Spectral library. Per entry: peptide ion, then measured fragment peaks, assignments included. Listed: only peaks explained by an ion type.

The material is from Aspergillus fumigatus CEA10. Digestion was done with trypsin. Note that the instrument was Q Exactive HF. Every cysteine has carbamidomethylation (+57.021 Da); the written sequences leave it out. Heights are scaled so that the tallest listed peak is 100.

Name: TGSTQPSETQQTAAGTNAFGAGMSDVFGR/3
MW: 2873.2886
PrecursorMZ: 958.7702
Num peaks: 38
120.081 28 imm(F)
158.093 9 y1-17
159.077 23 b2
173.092 10 int TA
175.119 19 y1
185.092 10 int PS
186.088 8 int NA
205.098 11 int FG
212.103 16 int TQ-18
216.099 10 int TN
226.121 8 int QP
228.097 11 b3-18
230.113 24 int TQ
232.141 21 y2
246.109 16 b3
273.120 9 int GTN
301.150 7 int QTA
314.134 9 int PSE
329.145 36 b4-18
344.155 14 int AGTN
347.155 9 b4
362.182 9 y3-17
379.208 25 y3
457.203 41 b5-18
475.215 42 b5
478.277 48 y4
593.312 11 y5
671.300 17 int PSETQQ
680.333 36 y6
788.336 11 b8
811.380 19 y7
868.399 64 y8
939.427 28 y9
996.455 100 y10
1143.524 49 y11
1214.564 22 y12
1328.607 15 y13
1557.702 10 y16
Probability: 99%

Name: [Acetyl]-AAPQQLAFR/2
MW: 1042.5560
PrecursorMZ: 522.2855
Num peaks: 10
120.081 59 imm(F)
158.092 27 y1-17
175.119 100 y1
226.118 53 int PQ
305.158 24 y2-17
393.224 32 y3
506.305 33 y4
634.369 41 y5
762.422 39 y6
859.476 58 y7
Probability: 99%

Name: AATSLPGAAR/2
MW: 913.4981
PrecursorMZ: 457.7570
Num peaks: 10
143.082 14 b2
158.093 37 y1-17
175.119 100 y1
226.118 15 b3-18
246.157 14 y2
313.152 9 b4-18
374.215 9 y4
471.267 91 y5
671.389 14 y7
772.438 10 y8
Probability: 99%

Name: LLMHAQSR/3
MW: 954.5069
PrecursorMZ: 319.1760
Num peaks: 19
158.093 9 y1-17
175.119 24 y1
181.109 9 int HA-28
199.180 19 a2
200.104 5 int AQ
209.103 15 int HA
241.112 9 int MH-28
245.124 9 y2-17
262.150 7 y2
269.107 24 int MH
299.657 12 y5(2+)
340.143 4 int MHA
373.180 3 y3-17
382.192 6 int LMH
390.209 24 y3
444.222 7 y4-17
461.246 100 y4
598.304 49 y5
729.346 9 y6
Probability: 99%